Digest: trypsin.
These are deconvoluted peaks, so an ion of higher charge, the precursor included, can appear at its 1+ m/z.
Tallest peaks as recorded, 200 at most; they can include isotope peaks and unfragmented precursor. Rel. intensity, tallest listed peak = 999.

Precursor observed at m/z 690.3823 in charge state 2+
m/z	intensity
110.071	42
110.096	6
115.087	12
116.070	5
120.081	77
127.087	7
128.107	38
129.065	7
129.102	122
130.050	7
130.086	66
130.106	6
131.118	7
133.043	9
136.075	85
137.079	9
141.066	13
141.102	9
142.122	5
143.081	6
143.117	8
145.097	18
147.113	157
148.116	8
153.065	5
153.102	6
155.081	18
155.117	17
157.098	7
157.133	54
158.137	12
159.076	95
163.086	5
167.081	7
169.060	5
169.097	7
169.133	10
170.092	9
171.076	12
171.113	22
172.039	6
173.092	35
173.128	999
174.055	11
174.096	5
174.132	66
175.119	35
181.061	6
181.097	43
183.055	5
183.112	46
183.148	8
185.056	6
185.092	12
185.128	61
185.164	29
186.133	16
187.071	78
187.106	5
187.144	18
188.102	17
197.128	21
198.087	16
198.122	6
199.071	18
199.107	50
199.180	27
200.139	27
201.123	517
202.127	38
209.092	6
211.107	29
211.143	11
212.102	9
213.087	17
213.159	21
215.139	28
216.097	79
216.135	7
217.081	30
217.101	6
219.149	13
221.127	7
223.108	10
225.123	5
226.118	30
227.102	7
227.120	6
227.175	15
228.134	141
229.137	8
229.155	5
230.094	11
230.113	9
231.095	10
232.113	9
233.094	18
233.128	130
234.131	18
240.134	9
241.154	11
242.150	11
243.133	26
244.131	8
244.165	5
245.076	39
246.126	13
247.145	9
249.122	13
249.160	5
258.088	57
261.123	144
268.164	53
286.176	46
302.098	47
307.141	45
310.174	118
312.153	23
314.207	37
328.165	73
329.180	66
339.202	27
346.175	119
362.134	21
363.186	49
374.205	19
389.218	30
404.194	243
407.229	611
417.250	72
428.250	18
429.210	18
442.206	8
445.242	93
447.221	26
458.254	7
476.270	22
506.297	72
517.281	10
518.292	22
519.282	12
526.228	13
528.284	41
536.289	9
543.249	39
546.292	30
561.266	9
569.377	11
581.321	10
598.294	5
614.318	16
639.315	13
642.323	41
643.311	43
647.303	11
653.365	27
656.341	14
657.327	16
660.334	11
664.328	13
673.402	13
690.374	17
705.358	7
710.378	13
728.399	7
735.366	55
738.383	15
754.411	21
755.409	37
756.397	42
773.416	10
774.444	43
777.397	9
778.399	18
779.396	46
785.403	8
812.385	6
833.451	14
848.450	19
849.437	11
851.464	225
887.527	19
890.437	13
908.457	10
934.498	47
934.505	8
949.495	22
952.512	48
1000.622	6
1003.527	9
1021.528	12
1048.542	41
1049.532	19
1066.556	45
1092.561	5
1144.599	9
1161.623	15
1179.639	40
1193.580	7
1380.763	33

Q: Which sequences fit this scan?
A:
  TVLNTPTFVPYK [99%]

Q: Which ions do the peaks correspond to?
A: 173.128 is a2 | 407.229 is y3 | 201.123 is b2 | 851.464 is y7 | 147.113 is y1 | 261.123 is PY internal | 228.134 is LN internal | 233.128 is PY-CO internal | 129.102 is y1-H2O | 346.175 is PTF internal | 310.174 is y2 | 445.242 is PTFV internal | 136.075 is immonium Y | 216.097 is NT internal | 120.081 is immonium F | 328.165 is PTF-H2O internal | 506.297 is y4 | 130.086 is y1-NH3 | 329.180 is LNT internal | 174.132 is a2 isotope | 199.107 is TP internal | 952.512 is y8 | 934.498 is y8-H2O | 183.112 is b2-H2O | 1066.556 is y9 | 181.097 is TP-H2O internal | 1048.542 is y9-H2O | 1179.639 is y10 | 202.127 is b2 isotope | 314.207 is b3 | 389.218 is y3-H2O | 185.164 is VL-CO internal | 200.139 is LN-CO internal | 653.365 is y5 | 447.221 is TPTF internal | 171.113 is TP-CO internal | 213.159 is VL internal | 197.128 is VP internal | 754.411 is y6 | 1049.532 is y9-NH3 | 234.131 is PY-CO internal isotope | 428.250 is b4 | 188.102 is NT-CO internal | 198.087 is NT-H2O internal | 1161.623 is y10-H2O | 833.451 is y7-H2O | 249.122 is TF internal | 219.149 is FV-CO internal | 169.133 is VP-CO internal | 581.321 is y10-H2O^2 | 137.079 is immonium Y isotope | 247.145 is FV internal | 229.137 is LN internal isotope | 148.116 is y1 isotope | 705.358 is PTFVPY internal | 221.127 is TF-CO internal | 217.101 is NT internal isotope | 130.106 is y1-H2O isotope

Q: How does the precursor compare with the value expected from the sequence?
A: The calculated m/z is 690.3821, so the error is +0.3 ppm.

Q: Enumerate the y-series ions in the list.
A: y1, y2, y3, y4, y5, y6, y7, y8, y9 and y10.